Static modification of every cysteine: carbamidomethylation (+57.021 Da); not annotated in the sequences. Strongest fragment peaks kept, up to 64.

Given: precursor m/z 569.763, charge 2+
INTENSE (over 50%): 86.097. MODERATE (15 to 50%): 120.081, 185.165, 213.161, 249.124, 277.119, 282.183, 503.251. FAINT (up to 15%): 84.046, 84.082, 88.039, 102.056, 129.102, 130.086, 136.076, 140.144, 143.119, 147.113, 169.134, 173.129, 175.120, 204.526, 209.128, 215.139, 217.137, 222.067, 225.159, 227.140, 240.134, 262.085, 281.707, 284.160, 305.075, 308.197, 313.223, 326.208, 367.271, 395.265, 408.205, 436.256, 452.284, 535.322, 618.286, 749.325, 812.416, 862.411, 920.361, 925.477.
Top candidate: FEIMDGSPSR [high]
Calculated mass: 1137.5125 Da
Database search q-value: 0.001
Species: Sordaria macrospora
Precursor neutral mass: 1137.511 Da
Peaks accounted for: L/I immonium 86.097 | F immonium 120.081 | b2 277.119 | a2 249.124 | y7 749.325 | y6 618.286 | E-18 immonium 84.046 | y8 862.411 | y1 175.120 | E immonium 102.056 | D immonium 88.039

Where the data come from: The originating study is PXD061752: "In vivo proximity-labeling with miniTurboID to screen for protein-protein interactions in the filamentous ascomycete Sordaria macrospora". The analysed material came from Sordaria macrospora. Recorded for this sample: material: mycelium, biotin affinity-enriched proteins; medium: Biomalt maize medium. Proteins were subjected to digestion with trypsin. The instrument was Q Exactive HF. Charge deconvolution was applied to those fragments whose charge was readable.